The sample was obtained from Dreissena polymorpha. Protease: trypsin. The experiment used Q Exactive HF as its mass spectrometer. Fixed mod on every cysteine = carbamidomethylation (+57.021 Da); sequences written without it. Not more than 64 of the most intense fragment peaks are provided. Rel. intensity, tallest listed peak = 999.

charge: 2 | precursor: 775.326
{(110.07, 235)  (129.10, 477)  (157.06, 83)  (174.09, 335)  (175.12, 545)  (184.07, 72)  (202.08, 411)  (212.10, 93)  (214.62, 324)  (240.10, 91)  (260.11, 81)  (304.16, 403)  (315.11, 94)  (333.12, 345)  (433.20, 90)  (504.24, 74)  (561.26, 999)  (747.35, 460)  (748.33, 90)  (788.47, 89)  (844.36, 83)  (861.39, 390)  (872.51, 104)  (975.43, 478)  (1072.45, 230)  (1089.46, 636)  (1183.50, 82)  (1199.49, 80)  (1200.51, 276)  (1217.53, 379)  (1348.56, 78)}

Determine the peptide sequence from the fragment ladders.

The precursor has m/z 775.326 and charge 2+, which gives a neutral mass of 1548.637 Da.

For the y series, read from the C-terminus and start from water plus a proton (19.018):
y1 175.12: +156.10 = R
y2 304.16: +129.04 = E
y3 433.20: +129.04 = E
y4 504.24: +71.04 = A
y5 561.26: +57.02 = G
y6 747.35: +186.09 = W
y7 861.39: +114.04 = N
y8 975.43: +114.04 = N
y9 1089.46: +114.03 = N
y10 1217.53: +128.07 = Q
y11 1348.56: +131.03 = M
From the end of the y ladder to the whole peptide (MH+): 201.08 = tentatively N + S, order unknown

Here is the b series, read from the N-terminus and starting from a proton (1.007):
b2 202.08: +201.07 = tentatively N + S, order unknown
b3 333.12: +131.04 = M

Putting the steps together: [gap 201.07]MQNNNWGAEER. This is not a full sequence.

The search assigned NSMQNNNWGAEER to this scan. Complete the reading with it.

201.07 = NS (calculated 201.075)
The whole peptide comes to 1548.638 Da, against 1548.637 measured.

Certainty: secure, 99%
Explained peaks:
ion	m/z
y1	175.12
y2	304.16
y3	433.20
y4	504.24
y5	561.26
y6	747.35
y7	861.39
y8	975.43
y9	1089.46
y10	1217.53
y11	1348.56
b2	202.08
b3	333.12
y7-NH3	844.36
y9-NH3	1072.45
y10-NH3	1200.51
b2-H2O	184.07
b3-H2O	315.11
a2	174.09
internal MQ	260.11